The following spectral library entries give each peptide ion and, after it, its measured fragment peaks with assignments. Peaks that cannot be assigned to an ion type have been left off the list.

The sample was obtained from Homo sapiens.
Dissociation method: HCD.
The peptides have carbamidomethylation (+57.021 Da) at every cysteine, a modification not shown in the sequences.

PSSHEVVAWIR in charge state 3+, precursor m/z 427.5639
102.056	45	imm. E
110.072	38	imm. H
159.092	30	imm. W
175.119	41	y1
205.095	17	b4^2+
225.099	10	SH internal
258.124	13	AW internal
267.108	12	HE internal
269.617	78	b5^2+
271.177	14	y2-NH3
288.205	19	y2
319.151	41	b6^2+
381.188	17	a4
409.183	32	b4
474.283	43	y3
505.286	12	y8^2+
538.227	49	b5
545.321	100	y4
637.294	26	b6
644.389	83	y5
743.457	30	y6
872.502	21	y7
Reliability: 99%

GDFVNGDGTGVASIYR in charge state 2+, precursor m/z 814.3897
175.119	28	y1
320.123	69	b3
338.182	14	y2
391.198	6	a4
419.193	14	b4
451.266	10	y3
538.299	20	y4
609.334	35	y5
765.422	36	y7
866.469	12	y8
923.494	57	y9
1038.523	29	y10
1077.527	10	y11-H2O
1095.541	60	y11
1192.564	24	y12-NH3
1209.583	100	y12
Reliability: 99%

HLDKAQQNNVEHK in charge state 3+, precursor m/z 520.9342
110.071	100	imm. H
129.102	62	y1-H2O
130.086	25	y1-NH3
147.113	32	y1
223.155	43	a2
251.150	36	b2
266.161	34	y2-H2O
267.108	15	EH internal
274.153	14	b5-H2O^2+
284.172	45	y2
366.177	32	b3
395.204	10	y3-H2O
413.215	14	y3
428.250	7	LDKA internal
459.725	8	b8-NH3^2+
494.273	8	b4
512.282	10	y4
514.930	8	prec-H2O^3+
515.260	11	prec-NH3^3+
516.748	14	b9-NH3^2+
525.258	13	b9^2+
547.296	12	b5-H2O
565.309	8	b5
626.324	12	y5
639.314	9	b11^2+
693.367	9	b6
740.371	23	y6
851.402	11	y7-NH3
868.426	10	y7
1067.520	8	y9
Reliability: 99%